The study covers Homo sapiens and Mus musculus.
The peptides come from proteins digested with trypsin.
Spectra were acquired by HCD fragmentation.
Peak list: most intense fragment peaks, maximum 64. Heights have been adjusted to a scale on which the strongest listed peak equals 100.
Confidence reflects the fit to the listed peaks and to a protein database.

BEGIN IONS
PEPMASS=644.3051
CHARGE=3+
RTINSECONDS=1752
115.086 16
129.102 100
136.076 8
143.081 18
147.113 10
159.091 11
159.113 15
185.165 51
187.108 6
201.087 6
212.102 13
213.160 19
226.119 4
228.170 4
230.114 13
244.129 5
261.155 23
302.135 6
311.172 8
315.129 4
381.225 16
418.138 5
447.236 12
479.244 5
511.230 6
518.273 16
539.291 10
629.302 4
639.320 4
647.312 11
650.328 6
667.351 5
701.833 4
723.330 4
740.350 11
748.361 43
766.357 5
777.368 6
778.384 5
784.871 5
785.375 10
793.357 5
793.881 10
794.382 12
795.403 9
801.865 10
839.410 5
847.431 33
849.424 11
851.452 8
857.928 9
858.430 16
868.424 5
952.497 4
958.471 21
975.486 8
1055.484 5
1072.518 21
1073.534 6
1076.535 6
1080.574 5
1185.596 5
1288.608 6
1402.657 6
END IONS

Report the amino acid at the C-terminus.
Lysine, K.

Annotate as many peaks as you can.
y1 = 147.113 | y3 = 381.225 | y5 = 539.291 | y6 = 667.351 | y7 = 795.403 | y8 = 958.471 | y9 = 1072.518 | y10 = 1185.596 | y11 = 1288.608 | y12 = 1402.657 | y12(2+) = 701.833 | y13(2+) = 766.357 | y14(2+) = 801.865 | b2 = 143.081 | b3 = 230.114 | y1-H2O = 129.102 | y6-NH3 = 650.328 | y7-NH3 = 778.384 | y9-NH3 = 1055.484 | y14-NH3(2+) = 793.357 | b3-H2O = 212.102 | b4-H2O = 311.172 | a2 = 115.086 | internal-AEN = 315.129 | internal-AENC = 418.138 | imm(Y) = 136.076

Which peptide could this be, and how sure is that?
1. AASVAENCINYQQGTPHK, probability 99%

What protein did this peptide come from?
Latexin (Lxn, P70202, Mus musculus), residues 13 to 30.

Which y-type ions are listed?
y1, y3, y5, y6, y7, y8, y9, y10, y11, y12, y13 and y14.

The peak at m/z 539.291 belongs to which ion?
m/z 539.291 represents y5, namely the last 5 residues (GTPHK), charge 1+.

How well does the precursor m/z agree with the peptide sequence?
theoretical_mz=644.3074; error=-3.5 ppm.